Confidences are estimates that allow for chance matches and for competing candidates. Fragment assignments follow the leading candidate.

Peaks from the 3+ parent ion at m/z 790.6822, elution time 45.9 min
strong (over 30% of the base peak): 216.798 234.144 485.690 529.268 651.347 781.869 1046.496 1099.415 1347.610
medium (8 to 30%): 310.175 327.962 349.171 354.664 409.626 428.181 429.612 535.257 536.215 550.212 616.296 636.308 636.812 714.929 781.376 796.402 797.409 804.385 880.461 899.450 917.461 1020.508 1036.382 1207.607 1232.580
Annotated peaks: 310.175 y2 +YK, 651.347 y5 +PLM, 880.461 y7 +TQ, 636.308 y10++ +PM[Oxidation]F, 354.664 b6++, 428.181 b7++ +M[Oxidation], 485.690 b8++ +D, 1099.415 b9 +E, 550.212 b9++, 1207.607 y10-CH4SO, 636.812 y10++ isotope
Assignment: RNGHNEM[Oxidation]DEPM[Oxidation]FTQPLMYK (highly likely)
Mods: oxidation on M7 and oxidation on M11
Elemental formula: C100H152N28O33S3
Backbone bonds with an ion: 7 of 18
From protein: 2-oxoglutarate dehydrogenase complex component E1 (Ogdh, Q60597)
Protein positions: 510-528
Protein's organism: Mus musculus
Order not shown by the fragments: R1-E6, P10-F12, T13-Q14, P15-M17, Y18-K19

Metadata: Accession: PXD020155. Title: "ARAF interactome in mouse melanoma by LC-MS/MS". The origin of the sample is Mus musculus. Experimental condition: strain: NRAS-mutated mouse melanoma cells; material: cultured melanoma cells; medium: HAM F-12 with 10% fetal bovine serum; extract: anti-ARAF immunoprecipitation, on-bead tryptic digest. Protease: trypsin. For these measurements the instrument was Q Exactive HF-X and fragmentation was done by HCD.